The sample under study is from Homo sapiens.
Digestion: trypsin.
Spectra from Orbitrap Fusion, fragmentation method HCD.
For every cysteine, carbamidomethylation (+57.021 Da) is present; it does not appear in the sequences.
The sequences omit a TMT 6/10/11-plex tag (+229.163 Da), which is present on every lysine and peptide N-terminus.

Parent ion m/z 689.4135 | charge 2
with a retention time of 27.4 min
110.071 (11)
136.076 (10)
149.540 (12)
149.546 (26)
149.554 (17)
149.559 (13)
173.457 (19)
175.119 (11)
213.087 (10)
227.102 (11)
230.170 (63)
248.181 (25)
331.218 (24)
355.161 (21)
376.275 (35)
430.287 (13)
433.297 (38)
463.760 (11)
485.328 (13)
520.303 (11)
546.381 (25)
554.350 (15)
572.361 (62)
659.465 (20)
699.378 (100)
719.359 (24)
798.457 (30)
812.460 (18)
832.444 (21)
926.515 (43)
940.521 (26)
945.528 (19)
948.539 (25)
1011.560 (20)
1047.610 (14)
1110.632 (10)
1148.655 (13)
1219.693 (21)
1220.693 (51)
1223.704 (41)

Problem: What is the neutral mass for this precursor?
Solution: 1376.812 Da, the result of (m/z minus 1.00728) times 2.

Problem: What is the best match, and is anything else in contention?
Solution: TVCELLGK
Estimated confidence: 0.99

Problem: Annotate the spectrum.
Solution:
mz,ion
230.17,whole tag
331.22,b1
376.28,y1
430.29,b2
433.30,y2
546.38,y3
659.47,y4
719.36,b4
832.44,b5
945.53,b6
948.54,y6
1047.61,y7

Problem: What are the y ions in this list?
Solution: y1, y2, y3, y4, y6 and y7.

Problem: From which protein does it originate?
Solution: Cytoplasmic dynein 2 heavy chain 1 (DYNC2H1, Q8NCM8), residues 1770 to 1777.